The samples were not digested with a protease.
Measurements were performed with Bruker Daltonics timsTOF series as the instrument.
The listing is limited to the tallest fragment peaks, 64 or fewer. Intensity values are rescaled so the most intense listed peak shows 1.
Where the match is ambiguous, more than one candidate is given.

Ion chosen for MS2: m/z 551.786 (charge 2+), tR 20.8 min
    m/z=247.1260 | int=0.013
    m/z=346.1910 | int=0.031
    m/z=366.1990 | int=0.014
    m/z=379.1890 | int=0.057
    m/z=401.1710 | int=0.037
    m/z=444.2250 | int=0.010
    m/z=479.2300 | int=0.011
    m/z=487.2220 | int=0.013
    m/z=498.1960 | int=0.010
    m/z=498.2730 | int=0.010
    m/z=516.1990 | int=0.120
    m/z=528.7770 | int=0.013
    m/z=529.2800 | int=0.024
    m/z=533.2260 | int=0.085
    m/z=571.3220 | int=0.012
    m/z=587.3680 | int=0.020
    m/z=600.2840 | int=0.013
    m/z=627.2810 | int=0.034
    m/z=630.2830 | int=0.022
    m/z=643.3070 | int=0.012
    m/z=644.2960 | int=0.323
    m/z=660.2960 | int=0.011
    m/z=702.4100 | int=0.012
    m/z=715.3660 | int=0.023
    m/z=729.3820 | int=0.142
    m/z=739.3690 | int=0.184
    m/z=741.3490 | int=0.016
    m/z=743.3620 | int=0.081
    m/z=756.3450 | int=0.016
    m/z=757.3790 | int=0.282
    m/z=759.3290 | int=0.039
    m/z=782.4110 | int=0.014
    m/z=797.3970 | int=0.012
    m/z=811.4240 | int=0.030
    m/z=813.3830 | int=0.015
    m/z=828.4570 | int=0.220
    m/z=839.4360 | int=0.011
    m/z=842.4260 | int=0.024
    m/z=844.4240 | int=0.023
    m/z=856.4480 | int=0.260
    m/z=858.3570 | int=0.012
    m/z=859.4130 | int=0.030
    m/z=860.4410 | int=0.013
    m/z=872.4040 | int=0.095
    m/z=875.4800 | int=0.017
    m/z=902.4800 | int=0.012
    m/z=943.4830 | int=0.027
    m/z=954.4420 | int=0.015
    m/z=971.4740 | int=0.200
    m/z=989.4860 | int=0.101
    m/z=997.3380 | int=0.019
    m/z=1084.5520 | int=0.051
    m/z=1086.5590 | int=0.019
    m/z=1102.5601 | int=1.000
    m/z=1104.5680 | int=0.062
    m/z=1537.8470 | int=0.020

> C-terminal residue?
L/I, leucine or isoleucine.

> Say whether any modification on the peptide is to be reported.
No reportable modification.

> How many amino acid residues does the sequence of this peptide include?
Length: 9 residues.

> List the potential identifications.
REDDKIVDL - very strong

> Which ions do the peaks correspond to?
m/z 247.1260: y2
m/z 346.1910: y3
m/z 379.1890: b6(2+)
m/z 401.1710: b3
m/z 498.1960: b4-H2O
m/z 516.1990: b4
m/z 587.3680: y5
m/z 627.2810: b5-NH3
m/z 644.2960: b5
m/z 702.4100: y6
m/z 729.3820: a6
m/z 739.3690: b6-H2O
m/z 757.3790: b6
m/z 828.4570: a7
m/z 839.4360: b7-NH3
m/z 856.4480: b7
m/z 943.4830: a8
m/z 954.4420: b8-NH3
m/z 971.4740: b8
m/z 1102.5601: prec

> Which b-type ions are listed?
b3, b4, b5, b6, b7 and b8.

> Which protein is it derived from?
General transcription and DNA repair factor IIH helicase/translocase subunit XPB (ERCC3, P19447), residues 472 to 480.

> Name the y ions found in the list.
y2, y3, y5 and y6.